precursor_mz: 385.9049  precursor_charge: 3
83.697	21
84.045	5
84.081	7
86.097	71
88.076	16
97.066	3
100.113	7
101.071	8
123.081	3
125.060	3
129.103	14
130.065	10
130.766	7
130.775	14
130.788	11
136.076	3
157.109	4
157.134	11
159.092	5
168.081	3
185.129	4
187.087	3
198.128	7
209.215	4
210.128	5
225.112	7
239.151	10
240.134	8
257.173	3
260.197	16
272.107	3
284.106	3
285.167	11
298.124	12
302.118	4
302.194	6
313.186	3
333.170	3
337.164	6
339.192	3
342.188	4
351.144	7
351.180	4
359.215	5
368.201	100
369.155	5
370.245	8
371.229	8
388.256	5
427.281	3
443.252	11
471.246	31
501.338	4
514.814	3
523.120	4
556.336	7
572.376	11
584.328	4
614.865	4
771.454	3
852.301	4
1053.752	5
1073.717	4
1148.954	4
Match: RQWLAIQKL, secure, 99%
Modified residues: none; Molecular formula: C54H90N16O12; Error: +0.4 ppm; Matched intensity: 37%; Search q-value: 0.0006; Protein's organism: Homo sapiens; Measured neutral mass: 1154.693 Da; Residues whose order the peaks leave open: R1-Q2, K8-L9
Labelled peaks:
- 260.197: y2
- 388.256: y3
- 501.338: y4
- 572.376: y5
- 285.167: b2
- 471.246: b3
- 584.328: b4
- 370.245: y3-H2O
- 371.229: y3-NH3
- 257.173: a2
- 443.252: a3
- 556.336: a4
- 313.186: internal AIQ
- 84.045: imm Q-NH3
- 84.081: imm K-NH3
- 86.097: imm L/I
- 101.071: imm Q
- 159.092: imm W

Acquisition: The specimen is from Homo sapiens. Sample conditions: material: leukemic blasts; clinical group: acute myeloid leukemia; extract: MHC class I peptides. Take into account that no protease digestion was applied to these peptides. Data were collected on Q Exactive HF.